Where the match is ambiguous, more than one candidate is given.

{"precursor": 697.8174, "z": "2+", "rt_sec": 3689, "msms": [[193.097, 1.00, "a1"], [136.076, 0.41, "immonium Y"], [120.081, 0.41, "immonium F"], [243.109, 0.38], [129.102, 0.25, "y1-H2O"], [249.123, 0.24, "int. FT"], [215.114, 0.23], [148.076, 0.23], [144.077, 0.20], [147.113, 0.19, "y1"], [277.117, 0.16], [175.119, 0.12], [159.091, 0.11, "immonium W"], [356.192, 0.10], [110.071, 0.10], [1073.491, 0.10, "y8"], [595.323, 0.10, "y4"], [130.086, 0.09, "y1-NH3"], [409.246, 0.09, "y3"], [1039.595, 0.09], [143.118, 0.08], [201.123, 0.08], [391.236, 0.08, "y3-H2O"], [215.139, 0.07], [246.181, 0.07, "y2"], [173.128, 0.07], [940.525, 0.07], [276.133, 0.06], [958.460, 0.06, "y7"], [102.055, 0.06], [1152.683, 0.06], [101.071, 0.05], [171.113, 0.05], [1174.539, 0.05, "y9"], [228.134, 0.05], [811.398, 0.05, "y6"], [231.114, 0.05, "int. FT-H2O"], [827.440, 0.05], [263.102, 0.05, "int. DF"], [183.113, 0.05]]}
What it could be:
#1 [+57.0215]-YTDFTDWYVK (prob. 90%)
Molecular formula: C67H87N13O20
Theoretical neutral mass: 1393.6190 Da
Precursor mass error: +0.9 ppm
Share of listed intensity explained: 58%
Backbone bonds with an ion: 8 of 9
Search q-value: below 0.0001
Protein's organism: Phaeodactylum tricornutum
Order not shown by the fragments: T5-D6

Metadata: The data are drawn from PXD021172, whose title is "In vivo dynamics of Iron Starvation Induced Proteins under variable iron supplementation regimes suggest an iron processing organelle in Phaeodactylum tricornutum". Sample source (organism): Phaeodactylum tricornutum. Digestion: trypsin. The data come from Q Exactive Plus.